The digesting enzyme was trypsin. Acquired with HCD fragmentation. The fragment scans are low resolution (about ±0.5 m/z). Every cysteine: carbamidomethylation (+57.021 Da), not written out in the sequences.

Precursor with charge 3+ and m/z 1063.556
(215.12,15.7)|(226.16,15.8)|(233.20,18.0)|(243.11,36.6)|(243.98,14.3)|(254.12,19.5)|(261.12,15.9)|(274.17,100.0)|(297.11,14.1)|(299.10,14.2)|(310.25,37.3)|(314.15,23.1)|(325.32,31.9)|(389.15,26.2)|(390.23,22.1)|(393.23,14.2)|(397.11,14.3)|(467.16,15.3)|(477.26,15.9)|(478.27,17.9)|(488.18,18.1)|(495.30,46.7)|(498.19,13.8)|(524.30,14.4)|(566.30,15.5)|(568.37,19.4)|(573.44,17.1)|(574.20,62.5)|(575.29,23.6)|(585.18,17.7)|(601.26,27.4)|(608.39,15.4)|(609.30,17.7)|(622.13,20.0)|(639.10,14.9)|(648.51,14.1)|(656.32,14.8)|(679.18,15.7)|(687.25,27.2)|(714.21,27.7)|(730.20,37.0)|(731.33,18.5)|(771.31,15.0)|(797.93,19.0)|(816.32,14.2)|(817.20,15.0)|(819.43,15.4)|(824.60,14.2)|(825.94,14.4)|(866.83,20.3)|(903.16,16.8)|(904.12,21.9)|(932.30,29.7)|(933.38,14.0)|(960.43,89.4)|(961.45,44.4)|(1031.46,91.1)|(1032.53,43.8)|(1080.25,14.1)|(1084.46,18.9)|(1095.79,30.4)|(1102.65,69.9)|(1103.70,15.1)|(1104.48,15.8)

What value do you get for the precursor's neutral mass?
3187.646 Da, where the mass equals 3 times (m/z − 1.00728).

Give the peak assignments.
y2 +VR (274.17); y3 +D (389.15); y5 +GQ (574.20); y6 +I (687.25); y7 +E (816.32); y9 +GS (960.43); y10 +A (1031.46); y11 +A (1102.65); y21^2+ (1104.48); b5 (495.30); b7^2+ +PG (325.32); b9 +VA (819.43); y11-18 (1084.46); b5-18 (477.26); b5-17 (478.27); y9 isotope (961.45); y10 isotope (1032.53); y11 isotope (1103.70)

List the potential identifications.
GKPVLPGVAYLEMAYAAINQAAGSEIGQDVR, probability 99%

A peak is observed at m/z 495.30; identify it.
m/z 495.30: b5, the first 5 residues (GKPVL), charge 1+.